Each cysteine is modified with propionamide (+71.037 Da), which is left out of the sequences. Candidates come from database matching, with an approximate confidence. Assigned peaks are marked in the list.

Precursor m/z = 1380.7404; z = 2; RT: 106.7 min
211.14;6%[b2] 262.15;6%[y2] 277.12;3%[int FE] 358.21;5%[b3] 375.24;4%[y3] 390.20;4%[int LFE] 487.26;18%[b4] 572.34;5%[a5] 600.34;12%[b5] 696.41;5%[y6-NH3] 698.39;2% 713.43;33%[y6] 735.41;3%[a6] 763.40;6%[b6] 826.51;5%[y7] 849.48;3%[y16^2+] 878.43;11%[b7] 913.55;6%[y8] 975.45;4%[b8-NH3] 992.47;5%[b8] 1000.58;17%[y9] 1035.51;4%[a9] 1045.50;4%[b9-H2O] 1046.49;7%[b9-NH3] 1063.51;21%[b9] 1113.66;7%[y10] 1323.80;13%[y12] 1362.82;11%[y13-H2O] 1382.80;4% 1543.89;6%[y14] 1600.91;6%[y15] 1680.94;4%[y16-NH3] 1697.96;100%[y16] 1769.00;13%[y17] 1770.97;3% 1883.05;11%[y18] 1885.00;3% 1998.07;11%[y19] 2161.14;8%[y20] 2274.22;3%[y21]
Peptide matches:
1. PLFELYDNAPGYGPIISSLPQLLSR (confident, 99%)
Formula: C129H198N30O37; Precursor mass error: +4.6 ppm; Matched intensity: 97%; Bonds covered: 18 of 24; Precursor neutral mass: 2759.466 Da; Peptide ends: one end was not made by the enzyme; Order taken from the database: P1-L2, Y12-G13, P14-I15, P20-L22, S24-R25

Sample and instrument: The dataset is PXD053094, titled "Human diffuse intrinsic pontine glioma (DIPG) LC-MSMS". Biological source: Homo sapiens. Sample details: material: anti-Flag immunoprecipitate from whole-cell lysate; extract: Flag affinity pull-down, SDS-PAGE gel bands. The digesting enzyme was trypsin. The fragmentation method was HCD, and the measurements were made on Q Exactive HF.